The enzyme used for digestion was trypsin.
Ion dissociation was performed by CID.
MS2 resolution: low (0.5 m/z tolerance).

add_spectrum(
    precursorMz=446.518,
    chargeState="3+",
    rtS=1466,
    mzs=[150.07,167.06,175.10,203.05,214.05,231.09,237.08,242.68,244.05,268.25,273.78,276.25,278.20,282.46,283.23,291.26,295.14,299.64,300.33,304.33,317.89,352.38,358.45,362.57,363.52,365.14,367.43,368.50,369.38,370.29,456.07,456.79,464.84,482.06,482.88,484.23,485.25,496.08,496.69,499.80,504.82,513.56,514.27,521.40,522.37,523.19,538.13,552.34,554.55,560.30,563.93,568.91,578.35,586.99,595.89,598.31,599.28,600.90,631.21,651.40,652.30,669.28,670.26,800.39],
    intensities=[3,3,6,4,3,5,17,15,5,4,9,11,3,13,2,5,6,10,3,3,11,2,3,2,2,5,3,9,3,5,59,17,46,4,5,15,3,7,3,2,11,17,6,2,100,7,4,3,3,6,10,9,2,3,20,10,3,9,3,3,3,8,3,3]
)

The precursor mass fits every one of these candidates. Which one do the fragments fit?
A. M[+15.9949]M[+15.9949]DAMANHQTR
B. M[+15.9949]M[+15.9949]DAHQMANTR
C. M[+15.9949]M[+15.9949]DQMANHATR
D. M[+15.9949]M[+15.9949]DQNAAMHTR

C, namely M[+15.9949]M[+15.9949]DQMANHATR. Tally of matched b and y ions: 8 for A, 7 for B, 14 for C and 9 for D.

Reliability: 0.99
Labelled peaks: y9^2 522.37, y8-H2O^2 or y8-NH3^2 456.07, y8^2 464.84, y10^2 595.89, y4 484.23, y4^2 242.68, y2 276.25, y5^2 299.64, y5 598.31, y6 or b5 669.28, b2 295.14, y1 175.10, b4 538.13, y5+i 599.28, y4+i 485.25, y7 800.39